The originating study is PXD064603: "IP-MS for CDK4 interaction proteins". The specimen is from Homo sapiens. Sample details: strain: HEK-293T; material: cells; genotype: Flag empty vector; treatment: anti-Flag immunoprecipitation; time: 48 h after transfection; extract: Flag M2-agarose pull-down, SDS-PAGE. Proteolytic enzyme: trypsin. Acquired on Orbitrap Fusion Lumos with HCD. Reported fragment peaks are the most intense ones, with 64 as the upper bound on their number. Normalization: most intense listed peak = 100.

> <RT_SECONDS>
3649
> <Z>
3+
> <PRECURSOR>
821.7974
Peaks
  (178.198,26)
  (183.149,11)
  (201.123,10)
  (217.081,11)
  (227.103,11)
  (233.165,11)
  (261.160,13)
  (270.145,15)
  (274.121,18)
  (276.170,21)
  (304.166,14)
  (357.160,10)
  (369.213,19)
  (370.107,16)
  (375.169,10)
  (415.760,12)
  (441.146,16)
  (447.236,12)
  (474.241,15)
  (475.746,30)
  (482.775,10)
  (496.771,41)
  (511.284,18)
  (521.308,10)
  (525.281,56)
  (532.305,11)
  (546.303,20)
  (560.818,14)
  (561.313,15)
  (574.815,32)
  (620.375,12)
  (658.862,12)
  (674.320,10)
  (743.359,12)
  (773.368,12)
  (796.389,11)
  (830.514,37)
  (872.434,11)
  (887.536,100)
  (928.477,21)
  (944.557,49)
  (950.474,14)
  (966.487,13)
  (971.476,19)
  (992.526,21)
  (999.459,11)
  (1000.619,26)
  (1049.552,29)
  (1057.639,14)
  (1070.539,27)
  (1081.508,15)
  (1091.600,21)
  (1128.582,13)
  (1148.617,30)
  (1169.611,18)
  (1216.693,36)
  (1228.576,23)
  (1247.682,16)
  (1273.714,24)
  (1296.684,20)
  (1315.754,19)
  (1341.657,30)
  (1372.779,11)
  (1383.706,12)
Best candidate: VPFIH(+57.02)VGNQVVSELGPIVQFVK (25%) or (+57.02)-VPFIHVGNQVVSELGPIVQFVK (10%)
Precursor neutral mass: 2462.370 Da
Labelled peaks, taking the likeliest candidate: y4²⁺ (261.160) | y7²⁺ (415.760) | y4 (521.308) | b9²⁺ (525.281) | b10²⁺ (574.815) | y5 (620.375) | b12-H2O²⁺ (658.862) | y7 (830.514) | y8 (887.536) | y9 (1000.619) | b9 (1049.552) | b10 (1148.617) | y11 (1216.693) | b11 (1247.682) | y12 (1315.754)